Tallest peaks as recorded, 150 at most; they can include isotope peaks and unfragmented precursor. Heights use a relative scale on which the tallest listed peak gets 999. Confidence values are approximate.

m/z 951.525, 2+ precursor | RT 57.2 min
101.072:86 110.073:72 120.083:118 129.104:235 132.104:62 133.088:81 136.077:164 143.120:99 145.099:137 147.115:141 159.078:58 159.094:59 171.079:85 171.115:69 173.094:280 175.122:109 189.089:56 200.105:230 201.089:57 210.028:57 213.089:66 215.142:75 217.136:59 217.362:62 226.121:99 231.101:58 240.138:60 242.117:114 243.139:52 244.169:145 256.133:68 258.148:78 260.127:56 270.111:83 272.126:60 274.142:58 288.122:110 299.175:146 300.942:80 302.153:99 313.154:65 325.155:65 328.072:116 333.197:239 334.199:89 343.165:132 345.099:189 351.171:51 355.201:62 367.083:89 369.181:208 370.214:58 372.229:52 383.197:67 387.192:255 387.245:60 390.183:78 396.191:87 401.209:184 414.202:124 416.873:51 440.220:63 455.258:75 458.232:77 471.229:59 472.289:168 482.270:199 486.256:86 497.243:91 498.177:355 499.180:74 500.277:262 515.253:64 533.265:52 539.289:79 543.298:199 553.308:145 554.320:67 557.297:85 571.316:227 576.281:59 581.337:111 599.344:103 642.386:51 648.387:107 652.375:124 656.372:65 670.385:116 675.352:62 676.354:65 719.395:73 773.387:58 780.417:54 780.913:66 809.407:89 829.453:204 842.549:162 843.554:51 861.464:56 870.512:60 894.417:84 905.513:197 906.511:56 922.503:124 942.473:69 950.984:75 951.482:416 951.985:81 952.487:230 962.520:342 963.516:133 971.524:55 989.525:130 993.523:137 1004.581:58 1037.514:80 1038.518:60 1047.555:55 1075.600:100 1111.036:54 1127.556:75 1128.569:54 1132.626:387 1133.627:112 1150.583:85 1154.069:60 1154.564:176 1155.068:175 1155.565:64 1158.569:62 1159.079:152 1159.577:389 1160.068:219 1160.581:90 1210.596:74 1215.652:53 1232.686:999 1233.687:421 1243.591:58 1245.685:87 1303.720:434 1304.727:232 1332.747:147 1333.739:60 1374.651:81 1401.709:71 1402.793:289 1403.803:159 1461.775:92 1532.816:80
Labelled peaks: y1 +R 175.122; y7 719.395; y10 +GSV 962.520; y11 +L 1075.600; y12 +G 1132.626; y14 +SL 1332.747; y16 +AE 1532.816; b2 +AQ 200.105; b3 +V 299.175; b4 +A 370.214; b10-H2O 922.503; imm. Q 101.072; y10 13C 963.516; y12 13C 1133.627
Suggested sequence: AQVAAESLGLGSVTMAGALR [0.90]
Calculated mass: 1901.0040 Da
Explained intensity: 12%
Order taken from the database: A1-Q2, A5-E6, S7-L8, G11-V13, T14-L19

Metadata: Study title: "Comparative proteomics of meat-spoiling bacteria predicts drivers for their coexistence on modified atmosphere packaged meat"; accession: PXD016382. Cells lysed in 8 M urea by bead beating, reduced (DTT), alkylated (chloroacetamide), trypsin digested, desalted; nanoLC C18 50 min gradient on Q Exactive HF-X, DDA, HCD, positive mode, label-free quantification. Experimental condition: material: bacterial cells; medium: meat simulation medium; time: exponential growth phase. Proteins were proteolysed with trypsin. The peptide ions were fragmented by HCD; the mass spectrometer was Q Exactive HF-X.